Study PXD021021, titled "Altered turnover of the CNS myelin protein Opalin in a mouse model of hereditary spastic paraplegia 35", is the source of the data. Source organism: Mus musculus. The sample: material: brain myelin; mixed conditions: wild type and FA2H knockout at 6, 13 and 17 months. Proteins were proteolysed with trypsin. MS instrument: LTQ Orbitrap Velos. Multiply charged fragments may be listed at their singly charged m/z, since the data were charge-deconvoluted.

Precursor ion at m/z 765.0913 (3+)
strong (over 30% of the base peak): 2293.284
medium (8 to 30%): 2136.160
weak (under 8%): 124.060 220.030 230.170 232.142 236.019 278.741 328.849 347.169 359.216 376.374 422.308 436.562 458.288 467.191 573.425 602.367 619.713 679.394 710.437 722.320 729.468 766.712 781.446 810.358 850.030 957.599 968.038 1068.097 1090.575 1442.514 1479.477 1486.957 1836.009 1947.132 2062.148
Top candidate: [+229.1629]-EVPAGK[+229.1629]YPFIVTADDGR
Probability correct: 0.90
Modifications: a TMT 6/10/11-plex tag on the N-terminus and a TMT 6/10/11-plex tag on K6; Formula: C99[13C]8H167N23[15N]2O30; Intensity explained: 75%; Bond coverage: 5 of 16; Neutral mass: 2292.252 Da; Stretches of unproven order: P3-Y7, P8-D14, G16-R17
Peak labels:
230.170 whole tag
232.142 y2
347.169 y3
359.216 b1
458.288 b2
602.367 b7²⁺
968.038 y16²⁺
1090.575 y10
1836.009 y15
1947.132 b14
2062.148 b15
2293.284 p